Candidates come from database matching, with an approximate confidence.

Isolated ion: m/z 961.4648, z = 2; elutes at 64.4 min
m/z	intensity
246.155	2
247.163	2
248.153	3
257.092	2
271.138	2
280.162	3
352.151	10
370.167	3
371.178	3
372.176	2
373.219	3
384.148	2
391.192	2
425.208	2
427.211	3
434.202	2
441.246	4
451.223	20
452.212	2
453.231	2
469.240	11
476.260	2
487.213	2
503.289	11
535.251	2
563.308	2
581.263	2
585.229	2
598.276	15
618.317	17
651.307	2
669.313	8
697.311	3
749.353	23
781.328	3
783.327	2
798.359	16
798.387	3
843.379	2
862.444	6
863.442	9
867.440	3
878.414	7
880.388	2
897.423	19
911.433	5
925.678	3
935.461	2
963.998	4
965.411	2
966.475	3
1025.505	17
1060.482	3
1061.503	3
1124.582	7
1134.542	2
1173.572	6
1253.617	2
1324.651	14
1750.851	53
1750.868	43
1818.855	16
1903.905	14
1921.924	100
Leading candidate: GNPTVEAEVYLMDGTVAR
P(correct): 0.99
Also possible: none
Mods: none
Calculated monoisotopic mass: 1920.9251 Da
Precursor error: -5.2 ppm
Bonds covered: 12 of 17
Neutral mass: 1920.915 Da
Explained peaks: y2 = 246.155 | b4 = 370.167 | a5 = 441.246 | b5-H2O = 451.223 | b5-NH3 = 452.212 | b5 = 469.240 | y5 = 503.289 | b6-NH3 = 581.263 | b6 = 598.276 | y6 = 618.317 | b7-H2O = 651.307 | b7 = 669.313 | y7 = 749.353 | b8-NH3 = 781.328 | b8 = 798.359 | y8 = 862.444 | y16-NH3++ = 867.440 | b9-NH3 = 880.388 | b9 = 897.423 | y9 = 1025.505 | b10 = 1060.482 | y10 = 1124.582 | b11 = 1173.572 | y11 = 1253.617 | y12 = 1324.651 | y16 = 1750.868 | precursor = 1921.924

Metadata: Protease used: trypsin.